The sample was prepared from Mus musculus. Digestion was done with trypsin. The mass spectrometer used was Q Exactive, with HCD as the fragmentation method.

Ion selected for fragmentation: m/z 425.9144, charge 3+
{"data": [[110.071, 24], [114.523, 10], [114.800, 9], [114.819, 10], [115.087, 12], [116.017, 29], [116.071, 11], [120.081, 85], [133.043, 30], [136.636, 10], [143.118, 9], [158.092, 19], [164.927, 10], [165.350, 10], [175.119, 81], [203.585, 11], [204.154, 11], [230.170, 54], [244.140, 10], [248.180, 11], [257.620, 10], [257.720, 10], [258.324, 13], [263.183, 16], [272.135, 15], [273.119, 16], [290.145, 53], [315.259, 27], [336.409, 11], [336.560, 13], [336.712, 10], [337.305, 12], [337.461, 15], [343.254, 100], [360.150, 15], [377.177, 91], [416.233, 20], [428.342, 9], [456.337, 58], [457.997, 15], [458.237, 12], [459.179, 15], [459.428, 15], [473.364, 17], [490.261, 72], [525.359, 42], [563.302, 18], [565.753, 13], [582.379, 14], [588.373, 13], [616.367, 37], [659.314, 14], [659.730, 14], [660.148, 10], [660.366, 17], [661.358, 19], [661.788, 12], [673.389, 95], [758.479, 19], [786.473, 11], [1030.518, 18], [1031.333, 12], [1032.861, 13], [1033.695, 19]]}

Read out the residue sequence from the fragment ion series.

For precursor m/z 425.9144 and charge 3+: neutral mass 1274.721 Da.

y ions: C-terminus first, starting mass water plus a proton (19.018):
y1 175.119: +156.101 = R
y2 290.145: +115.026 = D
y3 377.177: +87.032 = S
y4 490.261: +113.084 = L/I
y6 660.366: +170.105 = a gap that fits A + V, or G + L/I (order open)
Gap from the last y ion to MH+: 615.36 = a gap, left open

b series, read from the N-terminus, starting from a proton (1.007):
b1 343.254: +342.247 = L/I with the terminal +229.16
b2 456.337: +113.083 = L/I
b3 616.367: +160.030 = C(+57.02)
b4 673.389: +57.022 = G
b5 786.473: +113.084 = L/I

Peptide: [+229.1629]-LLC[+57.0215]GLLSDR | calculated mass: 1274.722 Da. Note that the steps do not separate L from I.

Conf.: 99%
Fragment assignments:
m/z 133.043: imm(C(cam))
m/z 158.092: y1-NH3
m/z 175.119: y1
m/z 230.170: tag ion
m/z 272.135: y2-H2O
m/z 273.119: y2-NH3
m/z 290.145: y2
m/z 315.259: a1
m/z 343.254: b1
m/z 360.150: y3-NH3
m/z 377.177: y3
m/z 428.342: a2
m/z 456.337: b2
m/z 458.237: y8-H2O(2+)
m/z 490.261: y4
m/z 588.373: a3
m/z 616.367: b3
m/z 660.366: y6
m/z 673.389: b4
m/z 758.479: a5
m/z 786.473: b5